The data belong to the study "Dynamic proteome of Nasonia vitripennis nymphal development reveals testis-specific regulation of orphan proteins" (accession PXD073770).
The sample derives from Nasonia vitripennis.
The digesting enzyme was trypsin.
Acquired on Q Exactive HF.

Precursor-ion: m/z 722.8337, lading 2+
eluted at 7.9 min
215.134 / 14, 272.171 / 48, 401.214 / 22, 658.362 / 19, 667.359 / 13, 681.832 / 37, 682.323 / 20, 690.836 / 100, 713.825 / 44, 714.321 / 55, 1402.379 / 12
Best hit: RRPAADDM(+15.99)DEPR
Match confidence: probable
Molecular formula: C56H93N21O22S
Calculated monoisotopic mass: 1443.6525 Da
Error: +0.3 ppm
Share of listed intensity explained: 74%
Fragment annotation: precursor-CH4SO^2 690.836 | precursor-NH3^2 714.321 | y2 272.171 | precursor-H2O^2 713.825 | y3 401.214 | b6 667.359